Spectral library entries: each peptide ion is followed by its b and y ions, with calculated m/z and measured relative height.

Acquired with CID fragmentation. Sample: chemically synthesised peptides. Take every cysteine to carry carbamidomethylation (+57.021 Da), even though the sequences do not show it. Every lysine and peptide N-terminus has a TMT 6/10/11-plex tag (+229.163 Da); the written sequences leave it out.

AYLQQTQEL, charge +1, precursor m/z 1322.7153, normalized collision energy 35
464.271 Th, 0.13 [b2]
577.355 Th, 0.20 [b3]
705.413 Th, 0.35 [b4]
833.472 Th, 0.44 [b5]
934.520 Th, 0.32 [b6]
1022.515 Th, 0.02 [y8]
1062.578 Th, 0.44 [b7]
1191.621 Th, 1.00 [b8]

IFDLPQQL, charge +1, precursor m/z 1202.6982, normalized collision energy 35
343.254 Th, 0.02 [b1]
485.272 Th, 0.05 [y4]
490.323 Th, 0.08 [b2]
598.356 Th, 0.05 [y5]
605.350 Th, 1.00 [b3]
718.434 Th, 0.80 [b4]
815.486 Th, 0.04 [b5]
860.451 Th, 0.02 [y7]
943.545 Th, 0.12 [b6]
1071.604 Th, 0.30 [b7]

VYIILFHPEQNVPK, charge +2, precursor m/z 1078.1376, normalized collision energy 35
329.239 Th, 0.05 [b1]
376.276 Th, 0.06 [y1]
473.328 Th, 0.58 [y2]
492.302 Th, 0.21 [b2]
572.397 Th, 0.05 [y3]
589.330 Th, 0.01 [y8^2]
605.386 Th, 0.35 [b3]
606.871 Th, 0.08 [b8^2]
686.440 Th, 0.04 [y4]
718.470 Th, 0.53 [b4]
719.406 Th, 0.15 [y10^2]
735.421 Th, 0.02 [b10^2]
775.948 Th, 0.01 [y11^2]
792.443 Th, 0.06 [b11^2]
814.498 Th, 0.10 [y5]
831.554 Th, 0.79 [b5]
832.490 Th, 0.28 [y12^2]
841.977 Th, 0.09 [b12^2]
890.503 Th, 0.05 [b13^2]
914.022 Th, 0.05 [y13^2]
943.541 Th, 0.08 [y6]
978.623 Th, 0.73 [b6]
1040.594 Th, 1.00 [y7]
1115.682 Th, 0.35 [b7]
1177.653 Th, 0.35 [y8]
1212.734 Th, 0.01 [b8]
1324.721 Th, 0.27 [y9]
1341.777 Th, 0.04 [b9]
1437.805 Th, 0.18 [y10]
1469.835 Th, 0.03 [b10]
1550.889 Th, 0.10 [y11]
1583.878 Th, 0.08 [b11]
1663.973 Th, 0.03 [y12]
1682.947 Th, 0.25 [b12]
1780.000 Th, 0.01 [b13]
1827.037 Th, 0.04 [y13]

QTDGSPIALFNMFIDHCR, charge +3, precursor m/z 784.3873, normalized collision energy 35
335.150 Th, 0.14 [y2]
350.663 Th, 0.08 [y5^2]
358.229 Th, 0.07 [b1]
424.198 Th, 0.05 [y6^2]
459.276 Th, 0.05 [b2]
472.209 Th, 0.50 [y3]
489.718 Th, 0.15 [y7^2]
546.739 Th, 0.07 [y8^2]
574.303 Th, 0.31 [b3]
587.235 Th, 0.59 [y4]
620.273 Th, 0.35 [y9^2]
631.325 Th, 0.10 [b4]
676.816 Th, 0.19 [y10^2]
700.320 Th, 1.00 [y5]
712.334 Th, 0.20 [y11^2]
718.357 Th, 0.77 [b5]
768.876 Th, 0.07 [y12^2]
815.410 Th, 0.02 [b6]
817.403 Th, 0.21 [y13^2]
847.388 Th, 0.71 [y6]
889.429 Th, 0.30 [y15^2]
928.494 Th, 0.41 [b7]
946.943 Th, 0.02 [y16^2]
978.428 Th, 0.37 [y7]
997.467 Th, 0.09 [y17^2]
999.531 Th, 0.80 [b8]
1009.006 Th, 0.17 [b16^2]
1089.021 Th, 0.07 [b17^2]
1092.471 Th, 0.57 [y8]
1112.615 Th, 0.45 [b9]
1239.540 Th, 0.37 [y9]
1259.683 Th, 0.13 [b10]
1352.624 Th, 0.10 [y10]
1373.726 Th, 0.06 [b11]
1423.661 Th, 0.07 [y11]
1504.767 Th, 0.03 [b12]
1879.946 Th, 0.01 [b15]

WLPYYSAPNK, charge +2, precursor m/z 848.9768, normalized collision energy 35
376.276 Th, 0.15 [y1]
416.250 Th, 0.41 [b1]
490.319 Th, 0.07 [y2]
529.334 Th, 0.55 [b2]
536.287 Th, 0.01 [y7^2]
587.371 Th, 0.50 [y3]
626.386 Th, 0.03 [b3]
641.356 Th, 0.05 [y9^2]
658.409 Th, 0.13 [y4]
745.441 Th, 0.15 [y5]
789.450 Th, 0.06 [b4]
908.504 Th, 0.08 [y6]
952.513 Th, 0.08 [b5]
1039.545 Th, 0.06 [b6]
1071.567 Th, 0.04 [y7]
1110.582 Th, 0.15 [b7]
1168.620 Th, 1.00 [y8]
1207.635 Th, 0.01 [b8]
1281.704 Th, 0.17 [y9]
1321.678 Th, 0.03 [b9]

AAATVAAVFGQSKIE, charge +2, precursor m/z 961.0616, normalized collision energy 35
301.207 Th, 0.07 [b1]
372.244 Th, 0.13 [b2]
443.282 Th, 0.18 [b3]
544.329 Th, 0.36 [b4]
568.829 Th, 0.01 [y8^2]
604.348 Th, 0.03 [y9^2]
618.402 Th, 0.09 [y3]
643.398 Th, 0.38 [b5]
689.401 Th, 0.03 [y11^2]
705.434 Th, 0.17 [y4]
714.435 Th, 0.51 [b6]
739.924 Th, 0.01 [y12^2]
775.443 Th, 0.03 [y13^2]
785.472 Th, 0.61 [b7]
810.962 Th, 0.02 [y14^2]
830.993 Th, 0.97 [b13^2]
833.493 Th, 0.11 [y5]
884.540 Th, 0.66 [b8]
887.535 Th, 1.00 [b14^2]
890.514 Th, 0.62 [y6]
1031.609 Th, 0.24 [b9]
1037.583 Th, 0.71 [y7]
1088.630 Th, 0.10 [b10]
1136.651 Th, 0.37 [y8]
1207.688 Th, 0.39 [y9]
1216.689 Th, 0.09 [b11]
1278.725 Th, 0.57 [y10]
1303.721 Th, 0.06 [b12]
1377.794 Th, 0.16 [y11]
1478.842 Th, 0.14 [y12]
1549.879 Th, 0.09 [y13]
1620.916 Th, 0.08 [y14]

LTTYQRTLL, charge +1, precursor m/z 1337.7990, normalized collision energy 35
444.302 Th, 0.19 [b2]
502.335 Th, 0.08 [y4]
545.350 Th, 0.36 [b3]
630.393 Th, 0.10 [y5]
708.413 Th, 0.53 [b4]
793.457 Th, 0.28 [y6]
836.472 Th, 0.87 [b5]
894.504 Th, 0.25 [y7]
992.573 Th, 1.00 [b6]
995.552 Th, 0.18 [y8]
1093.620 Th, 0.52 [b7]
1206.704 Th, 0.78 [b8]

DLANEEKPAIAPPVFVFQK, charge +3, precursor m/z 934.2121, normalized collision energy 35
345.197 Th, 0.05 [b1]
376.276 Th, 0.06 [y1]
458.281 Th, 0.02 [b2]
504.334 Th, 0.04 [y2]
529.318 Th, 0.01 [b3]
547.334 Th, 0.01 [y7^2]
595.860 Th, 0.15 [y8^2]
629.856 Th, 0.23 [b7^2]
631.379 Th, 0.05 [y9^2]
643.361 Th, 0.02 [b4]
651.403 Th, 0.14 [y3]
678.382 Th, 0.06 [b8^2]
713.901 Th, 0.34 [b9^2]
750.471 Th, 0.09 [y4]
770.443 Th, 0.42 [b10^2]
772.404 Th, 0.08 [b5]
805.961 Th, 1.00 [b11^2]
854.488 Th, 0.07 [b12^2]
897.540 Th, 0.10 [y5]
901.446 Th, 0.24 [b6]
903.014 Th, 0.13 [b13^2]
950.595 Th, 0.06 [y13^2]
952.548 Th, 0.04 [b14^2]
996.608 Th, 0.04 [y6]
1015.116 Th, 0.03 [y14^2]
1026.083 Th, 0.08 [b15^2]
1075.617 Th, 0.04 [b16^2]
1093.661 Th, 0.08 [y7]
1136.659 Th, 0.01 [y16^2]
1149.151 Th, 0.05 [b17^2]
1172.177 Th, 0.04 [y17^2]
1190.714 Th, 0.48 [y8]
1213.180 Th, 0.02 [b18^2]
1228.719 Th, 0.08 [y18^2]
1258.704 Th, 0.05 [b7]
1261.751 Th, 0.20 [y9]
1374.835 Th, 0.02 [y10]
1426.794 Th, 0.01 [b9]
1445.872 Th, 0.01 [y11]
1539.878 Th, 0.03 [b10]
1542.925 Th, 0.09 [y12]
1610.915 Th, 0.13 [b11]

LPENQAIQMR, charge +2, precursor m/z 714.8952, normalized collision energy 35
343.254 Th, 0.42 [b1]
434.218 Th, 0.03 [y3]
543.772 Th, 0.04 [y9^2]
547.302 Th, 0.03 [y4]
569.350 Th, 0.10 [b3]
618.339 Th, 0.02 [y5]
683.393 Th, 0.18 [b4]
811.451 Th, 0.02 [b5]
860.441 Th, 0.12 [y7]
882.488 Th, 0.05 [b6]
989.483 Th, 0.02 [y8]
995.572 Th, 0.12 [b7]
1086.536 Th, 1.00 [y9]
1123.631 Th, 0.05 [b8]
1254.671 Th, 0.04 [b9]

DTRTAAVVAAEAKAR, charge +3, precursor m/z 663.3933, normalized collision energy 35
301.677 Th, 0.06 [b3^2]
337.729 Th, 0.24 [y4^2]
345.197 Th, 0.24 [b1]
423.238 Th, 0.12 [b6^2]
473.288 Th, 0.29 [y7^2]
522.306 Th, 0.12 [b8^2]
522.822 Th, 0.24 [y8^2]
557.825 Th, 0.18 [b9^2]
572.356 Th, 0.06 [y9^2]
593.343 Th, 0.24 [b10^2]
603.414 Th, 0.06 [y3]
607.875 Th, 0.06 [y10^2]
643.393 Th, 0.94 [y11^2]
674.451 Th, 0.12 [y4]
693.917 Th, 0.29 [y12^2]
803.494 Th, 0.12 [y5]
822.491 Th, 1.00 [y14^2]
872.012 Th, 0.18 [b13^2]
874.531 Th, 0.18 [y6]
907.530 Th, 0.41 [b14^2]
944.536 Th, 0.06 [b7]
945.568 Th, 0.18 [y7]
1044.636 Th, 0.12 [y8]